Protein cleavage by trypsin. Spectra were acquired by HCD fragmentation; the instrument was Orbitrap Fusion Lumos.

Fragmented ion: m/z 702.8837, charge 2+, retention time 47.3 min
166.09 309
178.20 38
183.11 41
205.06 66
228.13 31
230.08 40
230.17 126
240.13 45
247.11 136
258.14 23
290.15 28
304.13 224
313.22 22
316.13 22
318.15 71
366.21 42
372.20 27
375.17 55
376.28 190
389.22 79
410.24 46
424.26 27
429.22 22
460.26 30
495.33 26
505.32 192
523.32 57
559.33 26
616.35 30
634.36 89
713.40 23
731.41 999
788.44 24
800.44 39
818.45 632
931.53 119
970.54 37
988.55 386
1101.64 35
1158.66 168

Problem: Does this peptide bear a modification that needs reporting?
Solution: Reportable modification: yes; oxidation on M2 and a TMT 6/10/11-plex tag on K11.

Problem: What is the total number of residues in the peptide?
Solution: Peptide length = 11 residues.

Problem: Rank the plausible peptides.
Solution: VM(+15.99)GLGLSPEEK(+229.16), probability 0.99

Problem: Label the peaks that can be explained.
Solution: {"y1": 376.28, "y2": 505.32, "y3": 634.36, "y4": 731.41, "y5": 818.45, "y6": 931.53, "y7": 988.55, "y8": 1101.64, "y9": 1158.66, "b2": 247.11, "b3": 304.13, "y3-H2O": 616.35, "y4-H2O": 713.40, "y5-H2O": 800.44, "y7-H2O": 970.54, "b2-CH4SO": 183.11, "b3-CH4SO": 240.13, "b5-CH4SO": 410.24, "b6-CH4SO": 523.32, "M(+15.99)G internal": 205.06, "GLG internal": 228.13, "GLS internal": 258.14, "M(+15.99)GL internal": 318.15, "M(+15.99)GLG internal": 375.17, "intact tag": 230.17}